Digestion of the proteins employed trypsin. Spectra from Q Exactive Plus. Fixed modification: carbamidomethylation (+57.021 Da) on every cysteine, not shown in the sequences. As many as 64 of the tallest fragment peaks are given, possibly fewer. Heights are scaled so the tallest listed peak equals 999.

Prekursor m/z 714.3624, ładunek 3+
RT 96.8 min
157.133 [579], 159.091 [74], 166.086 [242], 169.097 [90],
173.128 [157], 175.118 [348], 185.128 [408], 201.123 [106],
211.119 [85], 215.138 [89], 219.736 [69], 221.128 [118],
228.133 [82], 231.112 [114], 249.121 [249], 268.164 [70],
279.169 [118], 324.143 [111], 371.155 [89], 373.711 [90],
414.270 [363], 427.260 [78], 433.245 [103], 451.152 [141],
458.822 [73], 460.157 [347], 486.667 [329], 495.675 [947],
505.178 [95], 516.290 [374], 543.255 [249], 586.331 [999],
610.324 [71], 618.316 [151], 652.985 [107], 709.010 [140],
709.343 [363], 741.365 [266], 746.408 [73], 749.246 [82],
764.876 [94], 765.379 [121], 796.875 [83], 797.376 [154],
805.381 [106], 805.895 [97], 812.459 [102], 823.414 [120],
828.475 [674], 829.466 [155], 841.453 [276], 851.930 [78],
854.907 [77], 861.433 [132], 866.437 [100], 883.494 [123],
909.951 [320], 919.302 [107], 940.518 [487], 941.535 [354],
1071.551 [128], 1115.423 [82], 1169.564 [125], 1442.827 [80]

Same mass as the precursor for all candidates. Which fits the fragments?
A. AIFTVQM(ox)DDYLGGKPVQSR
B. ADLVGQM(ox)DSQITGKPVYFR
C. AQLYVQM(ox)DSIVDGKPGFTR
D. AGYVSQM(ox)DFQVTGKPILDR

(A)
In terms of matched b and y ions, the counts are 10 for A, 1 for B, 1 for C and 1 for D.

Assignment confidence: 0.99
Peak identities: a(2) at 157.133; y(1) at 175.118; b(2) at 185.128; internal LGG at 228.133; b(4) at 433.245; y(5) at 586.331; y(11)^2 at 610.324; y(17)^3 at 652.985; y(13)^2 at 741.365; y(14)-NH3^2 at 796.875; y(14)-NH3^2 isotope at 797.376; y(14)^2 at 805.381; y(8) at 828.475; y(15)^2 at 854.907; y(9) at 941.535